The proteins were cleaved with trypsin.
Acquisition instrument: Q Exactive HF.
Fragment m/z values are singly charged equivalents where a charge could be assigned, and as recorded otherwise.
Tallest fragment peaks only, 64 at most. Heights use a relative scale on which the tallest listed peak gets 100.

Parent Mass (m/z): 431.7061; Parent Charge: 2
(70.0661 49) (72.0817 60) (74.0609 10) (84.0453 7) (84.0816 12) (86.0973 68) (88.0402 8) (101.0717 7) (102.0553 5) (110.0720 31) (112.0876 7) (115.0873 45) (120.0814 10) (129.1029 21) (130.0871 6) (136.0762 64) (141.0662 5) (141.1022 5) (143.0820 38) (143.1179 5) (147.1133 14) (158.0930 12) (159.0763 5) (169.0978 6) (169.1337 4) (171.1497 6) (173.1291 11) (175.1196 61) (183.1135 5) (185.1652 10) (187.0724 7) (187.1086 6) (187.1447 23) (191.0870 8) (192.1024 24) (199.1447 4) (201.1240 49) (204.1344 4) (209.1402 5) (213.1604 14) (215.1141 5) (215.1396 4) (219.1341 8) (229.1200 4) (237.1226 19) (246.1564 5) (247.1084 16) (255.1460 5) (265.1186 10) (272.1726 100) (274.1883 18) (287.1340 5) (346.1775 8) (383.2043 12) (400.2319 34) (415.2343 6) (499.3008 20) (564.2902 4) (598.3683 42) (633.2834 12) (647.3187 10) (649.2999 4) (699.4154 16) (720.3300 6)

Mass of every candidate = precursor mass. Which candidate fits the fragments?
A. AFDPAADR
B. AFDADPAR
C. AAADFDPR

The peptide is AAADFDPR (C).

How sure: strong, 95%
Interpreted peaks: 272.1726 y2; 175.1196 y1; 70.0661 Imm-P; 115.0873 a2; 143.0820 b2; 158.0930 y1-NH3; 120.0814 Imm-F; 88.0402 Imm-D; 112.0876 Imm-R-NH3; 720.3300 y6; 255.1460 y2-NH3; 649.2999 y5